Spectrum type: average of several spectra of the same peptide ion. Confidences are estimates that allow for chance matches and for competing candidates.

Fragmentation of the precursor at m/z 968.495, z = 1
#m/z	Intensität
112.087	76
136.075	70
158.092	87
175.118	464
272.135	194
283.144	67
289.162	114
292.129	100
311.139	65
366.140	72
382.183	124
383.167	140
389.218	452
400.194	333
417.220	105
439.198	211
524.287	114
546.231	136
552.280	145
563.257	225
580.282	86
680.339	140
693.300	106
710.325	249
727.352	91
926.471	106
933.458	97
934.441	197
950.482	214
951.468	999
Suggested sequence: LQFYQNR (99%)
Modifications: none
Formula: C44H65N13O12
Calculated monoisotopic mass: 967.4876 Da
Intensity explained: 71%
Backbone bonds with an ion: 5 of 6
Matched peaks: 175.118 -> y1, 289.162 -> y2, 417.220 -> y3, 580.282 -> y4, 727.352 -> y5, 389.218 -> b3, 552.280 -> b4, 680.339 -> b5, 563.257 -> y4-NH3, 710.325 -> y5-NH3, 524.287 -> a4, 950.482 -> prec-H2O, 951.468 -> prec-NH3, 283.144 -> internal-FY-CO, 292.129 -> internal-YQ, 311.139 -> internal-FY, 439.198 -> internal-QFY, 112.087 -> immonium R-NH3, 136.075 -> immonium Y

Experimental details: The sample was sourced from Homo sapiens. Fragmentation type: HCD.